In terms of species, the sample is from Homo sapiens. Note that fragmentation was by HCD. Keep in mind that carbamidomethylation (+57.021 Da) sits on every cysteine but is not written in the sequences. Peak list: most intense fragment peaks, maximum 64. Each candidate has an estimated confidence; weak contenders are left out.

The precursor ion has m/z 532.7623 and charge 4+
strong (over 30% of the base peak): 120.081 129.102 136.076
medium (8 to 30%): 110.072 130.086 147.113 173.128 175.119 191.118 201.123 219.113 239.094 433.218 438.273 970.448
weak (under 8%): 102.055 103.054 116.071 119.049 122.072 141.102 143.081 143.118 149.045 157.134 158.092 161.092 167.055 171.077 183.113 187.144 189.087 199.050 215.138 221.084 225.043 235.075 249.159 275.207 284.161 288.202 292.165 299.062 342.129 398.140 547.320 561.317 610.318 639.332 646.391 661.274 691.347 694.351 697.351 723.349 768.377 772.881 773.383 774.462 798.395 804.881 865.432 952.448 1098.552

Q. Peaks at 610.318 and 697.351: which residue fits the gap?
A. With a residue mass of 87.032, serine (S) matches the gap of 87.033.

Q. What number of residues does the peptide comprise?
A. It has 19 residues.

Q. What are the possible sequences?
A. FATSLYSM(+15.99)IKGDTSGDYKK, firm

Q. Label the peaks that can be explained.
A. 120.08 [immonium F] | 129.10 [y1-H2O] | 130.09 [y1-NH3] | 136.08 [immonium Y] | 147.11 [y1] | 161.09 [internal TS-CO] | 171.08 [internal TS-H2O] | 173.13 [internal SL-CO] | 183.11 [internal SL-H2O] | 189.09 [internal TS] | 191.12 [a2] | 201.12 [internal SL] | 219.11 [b2] | 235.08 [internal SM(+15.99)] | 275.21 [y2] | 292.17 [a3] | 398.14 [internal YSM(+15.99)] | 438.27 [y3] | 610.32 [y5] | 691.35 [y13-CH4SO 2+] | 697.35 [y6] | 723.35 [y13 2+] | 772.88 [y14-CH4SO 2+] | 773.38 [y14-CH4SO 2+ 13C] | 798.40 [y7] | 804.88 [y14 2+] | 970.45 [y9]

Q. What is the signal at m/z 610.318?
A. The peak at m/z 610.318 is the ion y5, which here means the last 5 residues (GDYKK), charge 1+.

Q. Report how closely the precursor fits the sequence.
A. m/z calculated: 532.7621. Resulting error: +0.3 ppm.

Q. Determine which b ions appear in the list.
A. b2.